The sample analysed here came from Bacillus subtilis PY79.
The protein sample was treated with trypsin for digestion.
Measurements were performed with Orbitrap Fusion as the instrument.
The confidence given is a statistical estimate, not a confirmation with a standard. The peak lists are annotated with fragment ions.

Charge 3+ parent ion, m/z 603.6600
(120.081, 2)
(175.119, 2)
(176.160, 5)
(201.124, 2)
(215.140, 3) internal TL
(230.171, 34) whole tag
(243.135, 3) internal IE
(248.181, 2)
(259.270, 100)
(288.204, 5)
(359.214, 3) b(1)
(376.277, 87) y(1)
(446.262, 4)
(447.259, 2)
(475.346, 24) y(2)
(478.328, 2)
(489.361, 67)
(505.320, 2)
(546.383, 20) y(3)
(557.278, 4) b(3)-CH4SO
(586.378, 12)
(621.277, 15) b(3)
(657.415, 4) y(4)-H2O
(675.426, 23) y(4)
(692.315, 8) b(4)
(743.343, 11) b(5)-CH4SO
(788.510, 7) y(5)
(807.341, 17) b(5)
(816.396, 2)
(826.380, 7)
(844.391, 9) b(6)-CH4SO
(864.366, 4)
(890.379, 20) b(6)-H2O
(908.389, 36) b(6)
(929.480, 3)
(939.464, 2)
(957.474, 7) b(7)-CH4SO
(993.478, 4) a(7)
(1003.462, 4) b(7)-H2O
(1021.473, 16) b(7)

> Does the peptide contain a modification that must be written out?
The answer is yes: a TMT 6/10/11-plex tag on the N-terminus, oxidation on M2 and a TMT 6/10/11-plex tag on K12.

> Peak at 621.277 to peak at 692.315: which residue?
The gap equals 71.038 and corresponds to alanine (A), which has a residue mass of 71.037.

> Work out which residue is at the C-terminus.
K (lysine).

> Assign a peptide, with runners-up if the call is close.
1. [+229.1629]-EM[+15.9949]DADTLIEAVK[+229.1629] (0.99)

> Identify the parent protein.
Transcriptional regulatory protein DegU (degU, P13800), residues 107 to 118.

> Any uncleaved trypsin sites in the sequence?
Missed sites: 0.

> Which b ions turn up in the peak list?
b1, b3, b4, b5, b6 and b7.

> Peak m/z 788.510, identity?
m/z 788.510: y(5), the last 5 residues (IEAVK), charge 1+.